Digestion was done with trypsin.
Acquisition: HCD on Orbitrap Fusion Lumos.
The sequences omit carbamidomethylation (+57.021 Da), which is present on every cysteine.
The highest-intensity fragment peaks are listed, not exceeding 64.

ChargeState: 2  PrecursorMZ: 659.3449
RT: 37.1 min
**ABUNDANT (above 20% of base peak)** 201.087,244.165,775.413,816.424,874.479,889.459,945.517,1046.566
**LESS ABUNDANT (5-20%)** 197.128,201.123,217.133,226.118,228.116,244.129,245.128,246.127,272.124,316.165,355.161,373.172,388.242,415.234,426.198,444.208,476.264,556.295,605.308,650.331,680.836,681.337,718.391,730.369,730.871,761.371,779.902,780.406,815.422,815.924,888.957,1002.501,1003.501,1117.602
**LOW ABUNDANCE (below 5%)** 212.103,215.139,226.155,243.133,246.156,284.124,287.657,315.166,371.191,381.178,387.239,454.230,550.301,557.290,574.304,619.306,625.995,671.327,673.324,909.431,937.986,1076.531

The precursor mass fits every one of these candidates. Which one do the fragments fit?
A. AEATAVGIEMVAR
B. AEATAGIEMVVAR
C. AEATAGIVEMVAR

A.

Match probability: 0.99
Assignments:
201.09,b2
215.14,internal-IE-CO
243.13,internal-IE
244.13,a3
246.16,y2
272.12,b3
355.16,b4-H2O
373.17,b4
426.20,b5-H2O
444.21,b5
476.26,y4
550.30,y11-H2O²⁺
605.31,y5
718.39,y6
775.41,y7
874.48,y8
945.52,y9
1046.57,y10
1117.60,y11